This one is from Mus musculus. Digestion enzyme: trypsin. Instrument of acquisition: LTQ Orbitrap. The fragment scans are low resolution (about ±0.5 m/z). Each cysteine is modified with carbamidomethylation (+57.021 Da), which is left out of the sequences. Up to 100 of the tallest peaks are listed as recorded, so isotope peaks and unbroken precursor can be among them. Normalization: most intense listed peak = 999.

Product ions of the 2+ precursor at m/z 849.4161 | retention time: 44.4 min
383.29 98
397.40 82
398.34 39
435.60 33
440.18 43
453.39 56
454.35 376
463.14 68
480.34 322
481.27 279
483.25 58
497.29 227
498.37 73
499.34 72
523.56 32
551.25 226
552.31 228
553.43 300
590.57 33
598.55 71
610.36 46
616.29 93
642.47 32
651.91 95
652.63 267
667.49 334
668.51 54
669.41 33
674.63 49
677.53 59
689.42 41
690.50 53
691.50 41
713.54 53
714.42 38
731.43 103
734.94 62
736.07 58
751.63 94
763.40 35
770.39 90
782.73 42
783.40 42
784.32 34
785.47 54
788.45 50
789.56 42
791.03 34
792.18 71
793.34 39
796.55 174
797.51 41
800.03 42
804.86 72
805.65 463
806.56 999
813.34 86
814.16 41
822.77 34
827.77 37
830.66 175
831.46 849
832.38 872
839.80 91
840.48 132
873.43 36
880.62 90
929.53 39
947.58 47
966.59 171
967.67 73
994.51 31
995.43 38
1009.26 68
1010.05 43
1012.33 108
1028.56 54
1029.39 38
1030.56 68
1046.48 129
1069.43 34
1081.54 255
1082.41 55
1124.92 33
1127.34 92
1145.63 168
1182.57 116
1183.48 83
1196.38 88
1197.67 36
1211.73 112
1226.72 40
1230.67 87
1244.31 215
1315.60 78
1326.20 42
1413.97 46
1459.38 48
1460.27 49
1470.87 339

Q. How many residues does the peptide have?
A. 16 residues long.

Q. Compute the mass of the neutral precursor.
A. 1696.818 Da, from (m/z − 1.00728) × 2.

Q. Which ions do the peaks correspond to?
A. 383.29 -> y3 +TTR(+6.02) | 454.35 -> y4 +A | 553.43 -> y5 +V | 652.63 -> y6 +V | 751.63 -> y7 +V | 880.62 -> y8 +E | 1211.73 -> y11 +SDE | 1470.87 -> y14 +GSD | 689.42 -> b7 | 947.58 -> b9 +EE | 1046.48 -> b10 +V | 1145.63 -> b11 +V | 1315.60 -> b13 +VA | 929.53 -> b9-H2O | 1028.56 -> b10-H2O | 1226.72 -> b12-H2O | 840.48 -> p-H2O^2+

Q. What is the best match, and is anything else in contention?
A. VQGSDSDEEVVVATTR(+6.02)
Confidence in the match: high

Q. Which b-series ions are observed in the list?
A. b7, b9, b10, b11 and b13.